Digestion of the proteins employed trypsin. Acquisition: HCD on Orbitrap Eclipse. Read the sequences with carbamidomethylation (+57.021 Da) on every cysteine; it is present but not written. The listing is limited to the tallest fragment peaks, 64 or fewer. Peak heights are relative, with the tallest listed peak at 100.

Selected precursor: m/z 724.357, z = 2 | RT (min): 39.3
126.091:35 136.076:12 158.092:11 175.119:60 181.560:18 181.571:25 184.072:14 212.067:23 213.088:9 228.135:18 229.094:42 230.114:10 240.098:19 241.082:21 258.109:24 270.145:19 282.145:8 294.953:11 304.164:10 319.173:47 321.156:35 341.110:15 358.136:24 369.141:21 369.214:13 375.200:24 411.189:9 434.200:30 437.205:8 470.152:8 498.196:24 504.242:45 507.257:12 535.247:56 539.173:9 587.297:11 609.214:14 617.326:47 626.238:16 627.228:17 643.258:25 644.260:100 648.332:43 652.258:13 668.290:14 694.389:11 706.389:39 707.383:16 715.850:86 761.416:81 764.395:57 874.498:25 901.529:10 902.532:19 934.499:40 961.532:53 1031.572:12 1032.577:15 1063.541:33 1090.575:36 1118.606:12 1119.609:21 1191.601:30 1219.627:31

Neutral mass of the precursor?
Evaluating 2 × (m/z − 1.00728) gives 1446.699 Da.

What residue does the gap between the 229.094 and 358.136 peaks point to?
The gap amounts to 129.042; the matching residue is glutamate (E) at residue mass 129.043.

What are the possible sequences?
1. NNEESILITN[Deamidated]GSR [secure, 99%]

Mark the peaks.
158.09 [y1-17] | 175.12 [y1] | 212.07 [b2-17] | 229.09 [b2] | 319.17 [y3] | 341.11 [b3-17] | 358.14 [b3] | 434.20 [y4] | 470.15 [b4-17] | 535.25 [y5] | 648.33 [y6] | 761.42 [y7] | 874.50 [y8] | 961.53 [y9] | 1090.58 [y10] | 1219.63 [y11]

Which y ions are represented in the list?
y1, y3, y4, y5, y6, y7, y8, y9, y10 and y11.

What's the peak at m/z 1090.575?
That's y10 at m/z 1090.575, in other words the last 10 residues (ESILITNGSR), charge 1+.

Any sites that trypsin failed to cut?
No, none.

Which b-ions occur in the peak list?
b2 and b3.